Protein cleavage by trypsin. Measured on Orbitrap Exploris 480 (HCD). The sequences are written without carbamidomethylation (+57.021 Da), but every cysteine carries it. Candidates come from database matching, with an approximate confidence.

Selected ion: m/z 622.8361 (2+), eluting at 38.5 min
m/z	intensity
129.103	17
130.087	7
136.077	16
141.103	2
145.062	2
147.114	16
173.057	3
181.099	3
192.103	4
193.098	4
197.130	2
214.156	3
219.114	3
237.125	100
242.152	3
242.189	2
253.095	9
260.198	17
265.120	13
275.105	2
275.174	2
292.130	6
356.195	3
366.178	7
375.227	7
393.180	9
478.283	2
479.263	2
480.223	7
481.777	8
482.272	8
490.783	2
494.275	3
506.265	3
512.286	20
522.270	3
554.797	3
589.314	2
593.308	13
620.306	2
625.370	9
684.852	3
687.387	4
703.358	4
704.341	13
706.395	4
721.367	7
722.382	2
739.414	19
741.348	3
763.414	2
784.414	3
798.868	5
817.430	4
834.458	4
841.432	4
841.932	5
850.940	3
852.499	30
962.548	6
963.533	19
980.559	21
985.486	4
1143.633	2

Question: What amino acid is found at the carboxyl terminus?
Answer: K, that is, lysine.

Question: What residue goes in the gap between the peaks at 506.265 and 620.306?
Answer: Spacing 114.041 -> asparagine (N), residue mass 114.043.

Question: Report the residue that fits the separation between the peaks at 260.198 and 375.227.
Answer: That is a gap of 115.029, so it matches aspartate (D) (residue mass 115.027).

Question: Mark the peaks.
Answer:
147.114	y1
260.198	y2
375.227	y3
512.286	y4
625.370	y5
739.414	y6
852.499	y7
980.559	y8
490.783	y8^2
1143.633	y9
265.120	b2
393.180	b3
506.265	b4
620.306	b5
985.486	b8
129.103	y1-H2O
130.087	y1-NH3
242.189	y2-H2O
494.275	y4-H2O
722.382	y6-NH3
962.548	y8-H2O
963.533	y8-NH3
481.777	y8-H2O^2
482.272	y8-NH3^2
237.125	a2
214.156	int(QL-CO)
242.152	int(QL)
253.095	int(HD)
292.130	int(YQ)
356.195	int(QLN)
366.178	int(IHD)
478.283	int(LNIH)
479.263	int(IHDI)
480.223	int(NIHD)
136.077	immonium Y

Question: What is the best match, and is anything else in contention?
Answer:
* TYQLNIHDIK (99%)

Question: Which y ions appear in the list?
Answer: y1, y2, y3, y4, y5, y6, y7, y8 and y9.

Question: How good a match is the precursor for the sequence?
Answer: Taking 622.8353 as the calculated m/z, the error equals +1.3 ppm.